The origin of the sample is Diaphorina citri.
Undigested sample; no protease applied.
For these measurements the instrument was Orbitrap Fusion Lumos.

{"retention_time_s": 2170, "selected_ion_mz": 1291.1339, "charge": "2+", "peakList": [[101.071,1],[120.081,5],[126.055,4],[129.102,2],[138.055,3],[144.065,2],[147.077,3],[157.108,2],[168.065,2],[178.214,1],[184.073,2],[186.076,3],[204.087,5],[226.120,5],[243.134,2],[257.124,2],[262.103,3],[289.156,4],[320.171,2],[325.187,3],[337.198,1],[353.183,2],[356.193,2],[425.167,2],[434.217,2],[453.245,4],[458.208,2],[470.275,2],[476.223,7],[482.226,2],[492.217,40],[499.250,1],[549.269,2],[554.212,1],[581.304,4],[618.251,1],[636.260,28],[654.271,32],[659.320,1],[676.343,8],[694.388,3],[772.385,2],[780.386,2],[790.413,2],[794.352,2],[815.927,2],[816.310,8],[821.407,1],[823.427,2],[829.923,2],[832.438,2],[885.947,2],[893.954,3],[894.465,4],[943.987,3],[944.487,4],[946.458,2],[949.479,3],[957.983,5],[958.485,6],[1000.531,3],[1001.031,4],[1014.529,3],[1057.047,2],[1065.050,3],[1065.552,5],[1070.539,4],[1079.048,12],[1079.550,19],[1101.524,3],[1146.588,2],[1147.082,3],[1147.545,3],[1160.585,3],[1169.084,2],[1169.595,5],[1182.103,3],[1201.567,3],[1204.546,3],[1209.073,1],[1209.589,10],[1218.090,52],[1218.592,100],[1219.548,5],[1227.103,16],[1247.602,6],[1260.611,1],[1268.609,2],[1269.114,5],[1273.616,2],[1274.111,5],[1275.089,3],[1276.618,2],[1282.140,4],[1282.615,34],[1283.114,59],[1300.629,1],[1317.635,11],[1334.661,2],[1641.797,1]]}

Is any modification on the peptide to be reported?
No, none to report.

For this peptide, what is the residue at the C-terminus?
Residue: glutamine (Q).

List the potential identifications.
RYNLERMSNGLPQVQQIEYDQ
P(correct): 99%

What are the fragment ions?
y1	147.077
y2	262.103
y3	425.167
y4	554.212
y10	1247.602
b2	320.171
b3	434.217
b5	676.343
b6	832.438
b11	1334.661
b13^2	780.386
b14^2	829.923
b15^2	893.954
b16^2	957.983
b17^2	1014.529
b18^2	1079.048
b19^2	1160.585
b20^2	1218.090
b5-NH3	659.320
b7-NH3	946.458
b9-NH3	1147.545
b10-NH3	1204.546
b11-NH3	1317.635
b14-NH3	1641.797
b14-NH3^2	821.407
b16-NH3^2	949.479
b18-NH3^2	1070.539
b20-H2O^2	1209.073
b20-NH3^2	1209.589
precursor-H2O^2	1282.140
precursor-NH3^2	1282.615
internal PQV	325.187
internal QVQ	356.193
internal PQVQ	453.245
internal QQIE	499.250
internal PQVQQ	581.304
internal PQVQQI	694.388
Q immonium	101.071
b16^2+i	958.485
b18^2+i	1079.550
b20^2+i	1218.592
precursor-NH3^2+i	1283.114

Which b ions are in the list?
b2, b3, b5, b6, b11, b13, b14, b15, b16, b17, b18, b19 and b20.

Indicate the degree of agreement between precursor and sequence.
The calculated value is m/z 1291.1268, and the resulting error is +5.5 ppm.

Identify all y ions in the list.
y1, y2, y3, y4 and y10.

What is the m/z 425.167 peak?
The peak at m/z 425.167 is the ion y3, which here means the last 3 residues (YDQ), charge 1+.